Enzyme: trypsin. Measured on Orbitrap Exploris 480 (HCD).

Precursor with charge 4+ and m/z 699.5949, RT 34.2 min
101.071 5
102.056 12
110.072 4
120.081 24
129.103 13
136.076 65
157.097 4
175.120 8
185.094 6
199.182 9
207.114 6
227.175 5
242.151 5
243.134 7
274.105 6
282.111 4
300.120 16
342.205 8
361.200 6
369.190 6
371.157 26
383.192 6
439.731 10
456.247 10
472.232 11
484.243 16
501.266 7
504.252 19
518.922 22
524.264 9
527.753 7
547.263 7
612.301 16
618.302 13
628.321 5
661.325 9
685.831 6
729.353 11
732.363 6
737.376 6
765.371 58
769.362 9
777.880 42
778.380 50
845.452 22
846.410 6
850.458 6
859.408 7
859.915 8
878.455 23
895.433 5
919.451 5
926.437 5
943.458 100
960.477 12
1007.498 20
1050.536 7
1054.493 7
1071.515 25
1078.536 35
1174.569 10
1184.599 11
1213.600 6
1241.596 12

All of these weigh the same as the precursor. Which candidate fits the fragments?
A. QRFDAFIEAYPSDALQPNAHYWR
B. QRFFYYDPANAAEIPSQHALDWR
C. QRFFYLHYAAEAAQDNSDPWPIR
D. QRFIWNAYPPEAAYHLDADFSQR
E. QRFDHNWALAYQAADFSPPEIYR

A
b and y ions with a match: 26 for A, 2 for B, 1 for C, 3 for D and 2 for E.

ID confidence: high
Peak assignments:
175.120	y1
361.200	y2
524.264	y3
661.325	y4
732.363	y5
846.410	y6
943.458	y7
472.232	y7 2+
1071.515	y8
1184.599	y9
628.321	y10 2+
685.831	y11 2+
729.353	y12 2+
777.880	y13 2+
518.922	y13 3+
859.408	y14 2+
547.263	b4
618.302	b5
765.371	b6
383.192	b6 2+
878.455	b7
439.731	b7 2+
1007.498	b8
504.252	b8 2+
1078.536	b9
1241.596	b10
926.437	y7-NH3
1054.493	y8-NH3
527.753	y8-NH3 2+
769.362	y13-NH3 2+
612.301	b10-H2O 2+
101.071	a1
737.376	a6
850.458	a7
1050.536	a9
1213.600	a10
157.097	int(PS-CO)
185.094	int(PS)
242.151	int(LQ)
243.134	int(IE)
274.105	int(SDA)
282.111	int(PSD-H2O)
300.120	int(PSD)
371.157	int(PSDA)
484.243	int(PSDAL)
102.056	imm(E)
110.072	imm(H)
120.081	imm(F)
136.076	imm(Y)
778.380	y13 2+ M+1
859.915	y14 2+ M+1